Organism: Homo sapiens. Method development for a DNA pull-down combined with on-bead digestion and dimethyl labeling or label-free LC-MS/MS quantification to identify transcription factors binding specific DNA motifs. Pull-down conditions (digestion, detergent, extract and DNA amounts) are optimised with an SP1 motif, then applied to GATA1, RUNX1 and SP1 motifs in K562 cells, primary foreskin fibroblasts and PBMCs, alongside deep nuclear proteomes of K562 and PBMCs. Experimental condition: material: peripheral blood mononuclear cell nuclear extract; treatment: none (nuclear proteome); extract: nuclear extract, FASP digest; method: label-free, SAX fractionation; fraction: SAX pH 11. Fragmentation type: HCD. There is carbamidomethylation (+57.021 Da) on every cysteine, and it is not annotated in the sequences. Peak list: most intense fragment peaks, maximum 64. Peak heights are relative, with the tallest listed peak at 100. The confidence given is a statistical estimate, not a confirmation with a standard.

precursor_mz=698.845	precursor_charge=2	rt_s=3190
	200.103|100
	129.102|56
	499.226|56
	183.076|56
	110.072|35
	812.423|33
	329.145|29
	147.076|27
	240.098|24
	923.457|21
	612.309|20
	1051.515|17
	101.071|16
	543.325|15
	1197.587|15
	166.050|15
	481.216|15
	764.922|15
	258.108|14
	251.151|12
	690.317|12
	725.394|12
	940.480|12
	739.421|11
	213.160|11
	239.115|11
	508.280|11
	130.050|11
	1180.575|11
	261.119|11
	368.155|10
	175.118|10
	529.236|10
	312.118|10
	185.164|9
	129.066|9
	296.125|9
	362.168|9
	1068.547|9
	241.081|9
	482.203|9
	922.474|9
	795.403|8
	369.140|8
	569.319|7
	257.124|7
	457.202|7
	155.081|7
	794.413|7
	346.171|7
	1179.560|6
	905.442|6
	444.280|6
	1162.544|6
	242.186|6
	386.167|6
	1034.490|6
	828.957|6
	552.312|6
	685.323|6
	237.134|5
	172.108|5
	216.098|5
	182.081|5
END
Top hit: AQEQQSLIHTNQ (99%)
Modified residues: none; Elemental formula: C57H93N19O22; Share of listed intensity explained: 69%; Bonds covered: 10 of 11; Source protein: Multimerin-1 (MMRN1, Q13201); Protein's organism: Homo sapiens; Observed mass: 1395.675 Da; Stretches of unproven order: A1-Q2
What each peak is:
101.071	immonium Q
110.072	immonium H
129.066	y1-H2O
130.050	y1-NH3
147.076	y1
172.108	a2
183.076	b2-NH3
200.103	b2
216.098	internal QS
239.115	internal HT
240.098	internal QE-H2O
251.151	internal IH
257.124	internal QQ
258.108	internal QE
261.119	y2
312.118	b3-NH3
329.145	b3
362.168	y3
368.155	internal QEQ-H2O
386.167	internal QEQ
457.202	b4
481.216	y4-H2O
482.203	y4-NH3
499.226	y4
612.309	y5
725.394	y6
794.413	y7-H2O
795.403	y7-NH3
812.423	y7
922.474	y8-H2O
923.457	y8-NH3
940.480	y8
1051.515	y9-NH3
1068.547	y9
1197.587	y10